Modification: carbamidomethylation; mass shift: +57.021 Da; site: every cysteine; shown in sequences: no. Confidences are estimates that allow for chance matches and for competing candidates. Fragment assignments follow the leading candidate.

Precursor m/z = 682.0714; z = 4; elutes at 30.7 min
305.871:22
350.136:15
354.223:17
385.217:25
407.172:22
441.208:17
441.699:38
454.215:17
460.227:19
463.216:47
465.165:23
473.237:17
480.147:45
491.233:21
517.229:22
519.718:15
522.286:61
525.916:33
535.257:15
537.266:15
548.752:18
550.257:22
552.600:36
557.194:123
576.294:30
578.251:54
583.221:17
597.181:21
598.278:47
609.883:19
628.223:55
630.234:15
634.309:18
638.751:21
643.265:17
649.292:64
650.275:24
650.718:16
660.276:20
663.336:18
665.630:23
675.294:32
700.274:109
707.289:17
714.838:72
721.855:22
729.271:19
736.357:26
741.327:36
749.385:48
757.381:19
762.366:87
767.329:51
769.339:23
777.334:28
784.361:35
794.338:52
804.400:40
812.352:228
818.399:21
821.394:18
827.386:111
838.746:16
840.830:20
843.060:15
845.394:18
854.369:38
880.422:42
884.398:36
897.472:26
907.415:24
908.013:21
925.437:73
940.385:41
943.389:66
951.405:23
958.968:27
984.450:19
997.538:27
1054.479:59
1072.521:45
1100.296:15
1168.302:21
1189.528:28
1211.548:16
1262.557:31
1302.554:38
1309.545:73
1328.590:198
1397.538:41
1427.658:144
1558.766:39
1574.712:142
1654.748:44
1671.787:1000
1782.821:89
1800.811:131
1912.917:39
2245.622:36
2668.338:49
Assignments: 385.217: y3, 522.286: y4, 1328.590: y11, 1427.658: y12, 1574.712: y13, 1671.787: y14, 1800.811: y15, 1189.528: y20²⁺, 463.216: b4, 812.352: b7, 925.437: b8, 1054.479: b9, 598.278: y10-H2O²⁺, 1654.748: y14-NH3, 827.386: y14-H2O²⁺, 1782.821: y15-H2O, 984.450: y17-NH3²⁺, 1262.557: y21-NH3²⁺, 794.338: b7-H2O, 907.415: b8-H2O, 350.136: internal AYD, 465.165: internal DYN(+0.98)A, 473.237: internal EPFV, 675.294: internal PFVDTD
Candidates:
1. IAYDYN(+0.98)ALEPFVDTDTM(+15.99)NIHHTK (prob. 0.85)
2. none of these (prob. 0.15)
PTMs: deamidation on N6 and oxidation on M17
Chemical formula: C121H177N29O41S
Theoretical neutral mass: 2724.2377 Da
Share of listed intensity explained: 52%
Cleavages seen: 10 of 22
Measured neutral mass: 2724.256 Da
Order taken from the database: I1-Y3, Y5-A7, D13-I19, H21-K23

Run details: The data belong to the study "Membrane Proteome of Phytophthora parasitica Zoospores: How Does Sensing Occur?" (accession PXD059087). The sample derives from Phytophthora nicotianae. Sample details: material: zoospore flagella membrane fraction; time: zoospore stage; medium: V8 liquid medium, then 2% water agar for 7 days, zoospores released in water; extract: membrane-enriched (Mem-PER), SDS-PAGE gel band in-gel tryptic digest. Protease used: trypsin. The instrument used was timsTOF Pro.